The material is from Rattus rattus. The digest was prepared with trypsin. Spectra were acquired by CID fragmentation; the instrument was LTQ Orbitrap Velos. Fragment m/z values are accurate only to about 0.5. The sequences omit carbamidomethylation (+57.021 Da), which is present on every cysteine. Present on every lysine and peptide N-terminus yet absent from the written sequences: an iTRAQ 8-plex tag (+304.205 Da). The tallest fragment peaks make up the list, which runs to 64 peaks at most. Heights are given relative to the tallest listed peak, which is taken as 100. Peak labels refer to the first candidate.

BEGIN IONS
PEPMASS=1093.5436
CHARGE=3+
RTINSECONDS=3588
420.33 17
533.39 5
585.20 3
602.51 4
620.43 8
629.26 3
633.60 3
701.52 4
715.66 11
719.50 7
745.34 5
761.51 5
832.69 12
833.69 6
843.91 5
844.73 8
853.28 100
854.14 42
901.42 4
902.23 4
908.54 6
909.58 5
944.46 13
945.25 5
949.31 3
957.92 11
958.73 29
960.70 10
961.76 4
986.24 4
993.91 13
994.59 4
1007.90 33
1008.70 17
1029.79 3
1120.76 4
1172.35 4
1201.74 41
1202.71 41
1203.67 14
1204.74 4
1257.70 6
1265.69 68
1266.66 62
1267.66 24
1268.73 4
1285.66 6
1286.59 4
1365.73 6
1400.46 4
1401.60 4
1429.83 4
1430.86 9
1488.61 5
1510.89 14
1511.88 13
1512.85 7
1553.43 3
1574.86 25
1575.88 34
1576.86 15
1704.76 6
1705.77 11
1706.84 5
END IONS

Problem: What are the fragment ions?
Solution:
y7	761.51
y8	908.54
y11	1265.69
y11++	633.60
y14	1574.86
b1	420.33
b2	533.39
b3	620.43
b4	719.50
b5	832.69
b6	960.70
b7	1120.76
b8	1257.70
b10	1429.83
b10++	715.66
b12	1704.76
b12++	853.28
b13++	901.42
b14++	957.92
b15++	1007.90
b24++	1488.61
b3-H2O	602.51
b4-H2O	701.52
b5 M+1	833.69
b6 M+1	961.76
y11 M+1	1266.66

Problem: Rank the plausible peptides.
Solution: DISVLQCHGDCDPLVPLM(ox)FGSLTVER
Probability correct: 99%

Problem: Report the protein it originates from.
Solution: Acyl-protein thioesterase 1 (Lypla1, P70470, Rattus norvegicus), residues 163 to 188.

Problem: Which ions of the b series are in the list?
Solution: b1, b2, b3, b4, b5, b6, b7, b8, b10, b12, b13, b14, b15 and b24.

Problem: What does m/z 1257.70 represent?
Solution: At m/z 1257.70 the ion is b8, which denotes the first 8 residues (DISVLQCH), charge 1+.